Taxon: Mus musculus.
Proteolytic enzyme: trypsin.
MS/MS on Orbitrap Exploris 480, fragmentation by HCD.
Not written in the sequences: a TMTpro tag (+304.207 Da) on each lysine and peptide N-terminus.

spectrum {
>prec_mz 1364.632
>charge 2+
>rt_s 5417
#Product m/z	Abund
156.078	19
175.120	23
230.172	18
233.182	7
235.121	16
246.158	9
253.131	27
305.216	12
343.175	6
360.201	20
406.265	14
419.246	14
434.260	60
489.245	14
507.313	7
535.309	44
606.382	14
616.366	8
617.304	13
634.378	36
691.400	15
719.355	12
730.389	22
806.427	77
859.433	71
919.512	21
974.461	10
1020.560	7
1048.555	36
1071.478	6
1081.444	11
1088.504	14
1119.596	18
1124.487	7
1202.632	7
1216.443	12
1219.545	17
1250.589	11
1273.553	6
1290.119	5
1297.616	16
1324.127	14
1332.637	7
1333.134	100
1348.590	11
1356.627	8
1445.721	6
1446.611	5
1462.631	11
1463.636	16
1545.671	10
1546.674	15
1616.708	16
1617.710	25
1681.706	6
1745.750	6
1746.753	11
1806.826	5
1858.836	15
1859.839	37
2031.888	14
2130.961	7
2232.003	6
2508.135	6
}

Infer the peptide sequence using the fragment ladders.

A neutral mass of 2727.249 Da follows from the precursor at m/z 1364.632 with charge 2+.

y ladder (C-terminus first), start = water + proton (19.018):
y1 175.120: +156.102 = R
y2 246.158: +71.038 = A
y3 360.201: +114.043 = N
y4 489.245: +129.044 = E
y5 617.304: +128.059 = Q
y6 730.389: +113.085 = L/I
y7 859.433: +129.044 = E
y8 974.461: +115.028 = D
y9 1088.504: +114.043 = N
y10 1219.545: +131.041 = M
y11 1348.590: +129.045 = E
y12 1462.631: +114.041 = N
How far from the last y ion to MH+? 1265.63 = a gap, not read here

b series (read from the N-terminus; start 1.007, a proton):
b1 434.260: +433.253 = E with the terminal +304.21
b2 535.309: +101.049 = T
b3 634.378: +99.069 = V
b4 691.400: +57.022 = G
b5 806.427: +115.027 = D
b6 919.512: +113.085 = L/I
b7 1048.555: +129.043 = E
b8 1119.596: +71.041 = A

Between the cleavages of b 1119.596 and y 1462.631, by the precursor mass: 147.04 = M(+15.99)

ETVGDLEAM(+15.99)NEMNDELQENAR, calculated mass 2727.229 Da, is the peptide that was matched. The steps do not tell L from I, so the letters chosen there are not shown by the ladders.

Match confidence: 99%
Ion assignments: y1 = 175.120, y2 = 246.158, y3 = 360.201, y4 = 489.245, y5 = 617.304, y6 = 730.389, y7 = 859.433, y8 = 974.461, y9 = 1088.504, y10 = 1219.545, y11 = 1348.590, y12 = 1462.631, b1 = 434.260, b2 = 535.309, b3 = 634.378, b4 = 691.400, b5 = 806.427, b6 = 919.512, b7 = 1048.555, b8 = 1119.596, y3-NH3 = 343.175, y9-NH3 = 1071.478, y13-CH4SO = 1545.671, y14-CH4SO = 1616.708, y15-CH4SO = 1745.750, y16-CH4SO = 1858.836, b3-H2O = 616.366, b9-CH4SO = 1202.632, b11-CH4SO = 1445.721, a1 = 406.265, a2 = 507.313, a3 = 606.382, a7 = 1020.560, prec-CH4SO^2 = 1332.637, intact tag = 305.216, y12 iso1 = 1463.636, y13-CH4SO iso1 = 1546.674, y14-CH4SO iso1 = 1617.710, y15-CH4SO iso1 = 1746.753